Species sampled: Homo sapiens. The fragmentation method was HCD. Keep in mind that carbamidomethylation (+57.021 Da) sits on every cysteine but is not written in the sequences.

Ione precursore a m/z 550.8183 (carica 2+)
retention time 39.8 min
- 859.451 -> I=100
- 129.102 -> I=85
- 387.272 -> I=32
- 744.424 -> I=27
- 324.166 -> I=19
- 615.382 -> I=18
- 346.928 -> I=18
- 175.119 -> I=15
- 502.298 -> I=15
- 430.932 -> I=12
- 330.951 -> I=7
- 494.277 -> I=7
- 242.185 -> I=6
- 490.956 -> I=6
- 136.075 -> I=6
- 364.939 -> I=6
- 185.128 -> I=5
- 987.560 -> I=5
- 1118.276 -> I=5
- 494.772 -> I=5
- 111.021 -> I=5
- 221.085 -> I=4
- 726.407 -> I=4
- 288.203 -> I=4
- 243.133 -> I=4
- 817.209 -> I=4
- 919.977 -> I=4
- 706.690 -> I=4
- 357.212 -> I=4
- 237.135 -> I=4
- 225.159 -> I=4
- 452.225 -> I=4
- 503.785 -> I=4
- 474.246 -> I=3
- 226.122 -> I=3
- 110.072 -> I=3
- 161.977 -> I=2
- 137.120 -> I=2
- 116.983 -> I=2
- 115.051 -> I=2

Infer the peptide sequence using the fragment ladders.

Precursor m/z 550.8183 at 2+ works out to 1099.622 Da neutral mass.

y series, read from the C-terminus, starting from water plus a proton (19.018):
y1 175.119: +156.101 = R
y2 288.203: +113.084 = L/I
y3 387.272: +99.069 = V
y4 502.298: +115.026 = D
y5 615.382: +113.084 = L/I
y6 744.424: +129.042 = E
y7 859.451: +115.027 = D
Last y -> MH+ (whole peptide): 241.18 = a gap that may be K + L/I (this step gives no order)

b-ion ladder, read starting at the N-terminus, from a single proton (1.007):
b2 242.185: +241.178 = a gap that may be K + L/I (this step gives no order)
b3 357.212: +115.027 = D

Combined: [241.178]DELDVLR. These steps give only the mass of each gap. Leu and Ile weigh the same, so both are written L.

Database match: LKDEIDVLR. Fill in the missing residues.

Gap 241.178 -> LK (241.179)
Its calculated mass is 1099.624 Da, and the precursor gives 1099.622.

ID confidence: 0.99
Interpreted peaks: 859.451 -> y7 | 387.272 -> y3 | 744.424 -> y6 | 615.382 -> y5 | 175.119 -> y1 | 502.298 -> y4 | 494.277 -> y8^2 | 242.185 -> b2 | 726.407 -> y6-18 | 288.203 -> y2 | 243.133 -> int EI | 357.212 -> b3 | 225.159 -> b2-17